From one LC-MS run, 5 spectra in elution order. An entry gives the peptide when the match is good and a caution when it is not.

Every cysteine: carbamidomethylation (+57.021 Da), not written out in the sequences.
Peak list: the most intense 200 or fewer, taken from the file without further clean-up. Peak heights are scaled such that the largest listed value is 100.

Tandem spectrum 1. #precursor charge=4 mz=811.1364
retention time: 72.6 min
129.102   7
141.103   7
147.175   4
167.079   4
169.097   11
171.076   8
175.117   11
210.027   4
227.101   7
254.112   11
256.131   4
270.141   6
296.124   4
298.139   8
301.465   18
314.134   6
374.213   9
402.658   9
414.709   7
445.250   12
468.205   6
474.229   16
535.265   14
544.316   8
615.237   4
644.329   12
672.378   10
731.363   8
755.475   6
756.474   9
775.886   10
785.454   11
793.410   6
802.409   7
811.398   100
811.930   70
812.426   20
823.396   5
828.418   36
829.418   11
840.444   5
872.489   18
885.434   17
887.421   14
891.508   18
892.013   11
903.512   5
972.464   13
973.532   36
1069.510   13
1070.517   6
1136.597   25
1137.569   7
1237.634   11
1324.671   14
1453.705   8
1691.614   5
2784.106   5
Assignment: GPSGPP[Oxidation]GPDGNKGEP[Oxidation]GVLGAP[Oxidation]GTAGPSGPSGLP[Oxidation]GER [less likely]; alternatively GP[Oxidation]SGPP[Oxidation]GPDGNKGEPGVLGAP[Oxidation]GTAGPSGPSGLP[Oxidation]GER [less likely]; alternatively GP[Oxidation]SGPPGPDGNKGEP[Oxidation]GVLGAP[Oxidation]GTAGPSGPSGLP[Oxidation]GER [less likely]
Interpreted peaks for the leading candidate:
y1	175.117
internal-P[Oxidation]GV	270.141
y8 2+	414.709
y4	474.229
y11 2+	535.265
y6	644.329
y7	731.363
b18 2+	823.396
y8	828.418
y8 isotope	829.418
y9	885.434
b20 2+	887.421
y10	972.464
y11	1069.510
y11 isotope	1070.517

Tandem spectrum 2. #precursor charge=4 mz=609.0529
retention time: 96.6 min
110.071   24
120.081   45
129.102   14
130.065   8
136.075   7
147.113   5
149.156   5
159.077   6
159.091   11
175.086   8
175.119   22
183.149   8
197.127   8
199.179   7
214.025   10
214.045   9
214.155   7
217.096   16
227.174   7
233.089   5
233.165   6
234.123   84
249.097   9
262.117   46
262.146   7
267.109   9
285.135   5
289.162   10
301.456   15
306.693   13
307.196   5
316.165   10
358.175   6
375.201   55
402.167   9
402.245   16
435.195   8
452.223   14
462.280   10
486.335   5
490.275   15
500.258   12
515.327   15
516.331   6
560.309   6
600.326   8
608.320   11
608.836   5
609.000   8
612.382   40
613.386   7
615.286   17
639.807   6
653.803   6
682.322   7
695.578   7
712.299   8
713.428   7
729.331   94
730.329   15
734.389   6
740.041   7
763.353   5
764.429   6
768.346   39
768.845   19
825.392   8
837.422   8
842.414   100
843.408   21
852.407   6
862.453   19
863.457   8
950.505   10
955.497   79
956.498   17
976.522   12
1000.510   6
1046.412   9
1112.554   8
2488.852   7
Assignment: RFSVPFQHFCGGDPSTPIQVR isolated at M+1 [almost certain]
Interpreted peaks:
immonium H	110.071
immonium F	120.081
y1	175.119
y5 2+	306.693
y5 2+ isotope	307.196
y3	402.245
a4	462.280
b4	490.275
b8 2+	500.258
y4	515.327
y4 isotope	516.331
y5	612.382
y5 isotope	613.386
b10 2+	653.803
b11 2+	682.322
y6	713.428
b6	734.389
b13 2+	768.346
b13 2+ isotope	768.845
b7	862.453
b7 isotope	863.457

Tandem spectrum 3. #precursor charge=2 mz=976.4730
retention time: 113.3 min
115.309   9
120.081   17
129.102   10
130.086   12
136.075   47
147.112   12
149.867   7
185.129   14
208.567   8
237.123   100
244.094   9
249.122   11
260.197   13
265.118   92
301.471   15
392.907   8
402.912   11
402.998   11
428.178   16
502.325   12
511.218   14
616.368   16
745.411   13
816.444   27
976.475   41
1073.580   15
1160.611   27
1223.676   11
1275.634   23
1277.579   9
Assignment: TYYTFDSGTVAENEILK isolated at M+1 [almost certain]
Interpreted peaks:
immonium F	120.081
y1-H2O	129.102
y1-NH3	130.086
immonium Y	136.075
y1	147.112
a2	237.123
internal-EN	244.094
internal-TF	249.122
y2	260.197
b2	265.118
b3	428.178
y4	502.325
b4-H2O	511.218
y5	616.368
y6	745.411
y7	816.444
y10	1073.580
y11	1160.611
y12	1275.634

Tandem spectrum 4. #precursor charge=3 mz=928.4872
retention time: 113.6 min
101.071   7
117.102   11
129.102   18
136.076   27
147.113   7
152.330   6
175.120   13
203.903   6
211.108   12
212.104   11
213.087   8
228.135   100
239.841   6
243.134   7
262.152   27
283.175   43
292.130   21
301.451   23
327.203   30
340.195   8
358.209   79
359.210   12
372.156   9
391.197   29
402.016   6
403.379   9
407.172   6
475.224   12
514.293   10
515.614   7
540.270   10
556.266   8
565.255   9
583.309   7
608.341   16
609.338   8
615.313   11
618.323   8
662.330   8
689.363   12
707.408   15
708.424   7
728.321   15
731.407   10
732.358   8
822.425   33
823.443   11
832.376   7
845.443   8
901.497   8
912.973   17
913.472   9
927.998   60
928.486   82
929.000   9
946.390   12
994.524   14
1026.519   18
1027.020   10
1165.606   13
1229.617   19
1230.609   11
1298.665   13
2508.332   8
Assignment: VQVYQIPGKPDIVDPASELM[Oxidation]AGVPNK isolated at M+2 [highly likely]
Interpreted peaks:
immonium Q	101.071
y1-H2O	129.102
immonium Y	136.076
y1	147.113
b2-NH3	211.108
b2	228.135
internal-PGK	283.175
b3	327.203
y3-H2O	340.195
y3	358.209
y3 isotope	359.210
internal-QVY	391.197
y5	514.293
y12-CH4SO 2+	583.309
internal-PGKPDI	608.341
y12 2+	615.313
b5	618.323
b6	731.407
y7	732.358
y8	845.443
y12	1229.617

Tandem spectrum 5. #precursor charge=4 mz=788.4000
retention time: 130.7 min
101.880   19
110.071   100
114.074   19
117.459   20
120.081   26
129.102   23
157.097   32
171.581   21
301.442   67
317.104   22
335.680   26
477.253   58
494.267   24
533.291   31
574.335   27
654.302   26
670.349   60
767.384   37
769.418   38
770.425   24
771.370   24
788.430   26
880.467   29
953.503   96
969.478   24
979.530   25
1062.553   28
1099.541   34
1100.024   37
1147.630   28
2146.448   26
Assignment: [Carbamyl]-LLSHCLLVTLAAHHPDDFNPSVHASLDK [about even]
Interpreted peaks:
immonium H	110.071
immonium F	120.081
a1	129.102
b1	157.097
y6 2+	335.680
y9 2+	477.253
b4	494.267
y5	533.291
b5	654.302
y6	670.349
b6	767.384
y7	769.418
y7 isotope	770.425
y14 2+	771.370
b7	880.467
y9	953.503
b8	979.530
b19 2+	1099.541

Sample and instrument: The sample is from Sus scrofa domesticus. Proteolysis: trypsin. MS instrument: Q Exactive HF | fragmentation: HCD.